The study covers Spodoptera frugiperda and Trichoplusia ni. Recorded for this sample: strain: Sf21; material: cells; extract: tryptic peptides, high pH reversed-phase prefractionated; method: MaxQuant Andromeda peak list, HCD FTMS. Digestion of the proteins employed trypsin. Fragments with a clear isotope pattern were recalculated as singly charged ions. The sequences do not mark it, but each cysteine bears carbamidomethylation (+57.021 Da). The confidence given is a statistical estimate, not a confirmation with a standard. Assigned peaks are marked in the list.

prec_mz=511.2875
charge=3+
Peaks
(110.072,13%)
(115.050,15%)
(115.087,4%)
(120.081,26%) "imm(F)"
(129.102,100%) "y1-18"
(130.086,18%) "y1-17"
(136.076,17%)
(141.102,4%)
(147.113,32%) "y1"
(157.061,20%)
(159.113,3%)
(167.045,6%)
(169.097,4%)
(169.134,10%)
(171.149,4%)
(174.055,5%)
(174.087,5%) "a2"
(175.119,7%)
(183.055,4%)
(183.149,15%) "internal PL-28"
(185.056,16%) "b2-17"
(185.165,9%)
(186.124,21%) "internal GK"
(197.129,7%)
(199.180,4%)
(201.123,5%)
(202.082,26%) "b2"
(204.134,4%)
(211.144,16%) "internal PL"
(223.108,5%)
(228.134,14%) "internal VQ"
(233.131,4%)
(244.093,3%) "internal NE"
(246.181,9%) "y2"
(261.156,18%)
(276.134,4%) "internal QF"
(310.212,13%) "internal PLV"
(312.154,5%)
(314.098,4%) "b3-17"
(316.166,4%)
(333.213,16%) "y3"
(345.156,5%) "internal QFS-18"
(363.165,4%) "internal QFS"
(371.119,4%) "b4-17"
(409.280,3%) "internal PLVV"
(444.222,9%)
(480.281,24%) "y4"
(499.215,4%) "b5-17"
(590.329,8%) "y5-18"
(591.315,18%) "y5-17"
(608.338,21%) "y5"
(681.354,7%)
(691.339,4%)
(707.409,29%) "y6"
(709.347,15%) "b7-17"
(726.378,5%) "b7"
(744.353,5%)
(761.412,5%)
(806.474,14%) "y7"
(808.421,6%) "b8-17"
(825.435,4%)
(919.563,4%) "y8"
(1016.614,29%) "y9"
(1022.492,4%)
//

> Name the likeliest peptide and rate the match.
SNEGKPLVVQFSVK, probability 99%

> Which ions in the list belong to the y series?
y1, y2, y3, y4, y5, y6, y7, y8 and y9.

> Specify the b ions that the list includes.
b2 and b7.